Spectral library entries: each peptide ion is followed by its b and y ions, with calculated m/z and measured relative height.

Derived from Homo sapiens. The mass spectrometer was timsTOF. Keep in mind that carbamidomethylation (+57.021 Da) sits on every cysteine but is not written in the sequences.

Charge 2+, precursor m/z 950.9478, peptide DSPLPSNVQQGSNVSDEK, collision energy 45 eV
300.119 : 507 (b3)
413.203 : 601 (b4)
478.214 : 468 (y4)
577.283 : 156 (y5)
711.331 : 265 (b7)
835.379 : 999 (y8)
963.438 : 546 (y9)
1091.496 : 265 (y10)
1304.608 : 336 (y12)

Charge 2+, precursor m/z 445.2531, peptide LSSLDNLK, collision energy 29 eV
201.123 : 187 (b2)
374.240 : 318 (y3)
489.267 : 183 (y4)
602.351 : 439 (y5)
630.309 : 230 (b6)
689.383 : 999 (y6)
776.415 : 487 (y7)

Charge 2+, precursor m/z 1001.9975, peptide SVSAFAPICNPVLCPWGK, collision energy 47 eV
187.108 : 254 (b2)
274.140 : 155 (b3)
345.177 : 388 (b4)
390.214 : 113 (y3)
487.266 : 999 (y4)
492.245 : 506 (b5)
563.282 : 559 (b6)
647.297 : 813 (y5)
660.335 : 361 (b7)
760.381 : 341 (y6)
773.419 : 141 (b8)
859.449 : 168 (y7)
933.450 : 198 (b9)
956.502 : 460 (y8)
1047.493 : 101 (b10)
1070.545 : 599 (y9)
1144.546 : 115 (b11)
1230.576 : 270 (y10)
1243.614 : 121 (b12)
1343.660 : 97 (y11)
1356.698 : 123 (b13)
1440.713 : 303 (y12)
1511.750 : 20 (y13)
1658.818 : 54 (y14)

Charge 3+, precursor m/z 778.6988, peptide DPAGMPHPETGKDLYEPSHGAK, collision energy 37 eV
275.171 : 842 (y3)
341.146 : 692 (b4)
412.230 : 635 (y4)
472.186 : 300 (b5)
596.315 : 899 (y6)
667.296 : 599 (b13++)
701.852 : 378 (y13++)
706.298 : 342 (b7)
725.358 : 649 (y7)
805.369 : 542 (b15++)
814.899 : 999 (y15++)
883.429 : 549 (y16++)
888.421 : 606 (y8)
931.955 : 571 (y17++)
961.933 : 442 (b18++)
997.475 : 214 (y18++)
1001.505 : 428 (y9)
1025.986 : 371 (y19++)
1030.463 : 357 (b19++)
1033.441 : 714 (b10)
1061.505 : 457 (y20++)
1116.532 : 207 (y10)
1301.648 : 157 (y12)
1402.696 : 64 (y13)

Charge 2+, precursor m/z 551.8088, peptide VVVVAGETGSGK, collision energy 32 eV
199.144 : 183 (b2)
204.134 : 358 (y2)
291.166 : 307 (y3)
298.213 : 307 (b3)
348.188 : 335 (y4)
449.235 : 504 (y5)
578.278 : 147 (y6)
635.299 : 568 (y7)
706.337 : 747 (y8)
805.405 : 999 (y9)
904.473 : 889 (y10)
1003.542 : 192 (y11)

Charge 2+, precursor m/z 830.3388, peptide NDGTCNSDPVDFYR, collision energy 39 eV
388.146 : 700 (b4)
548.177 : 463 (b5)
600.278 : 989 (y4)
662.220 : 886 (b6)
749.252 : 113 (b7)
796.399 : 999 (y6)
864.279 : 391 (b8)
911.426 : 93 (y7)
998.458 : 402 (y8)
1112.501 : 773 (y9)
1272.531 : 515 (y10)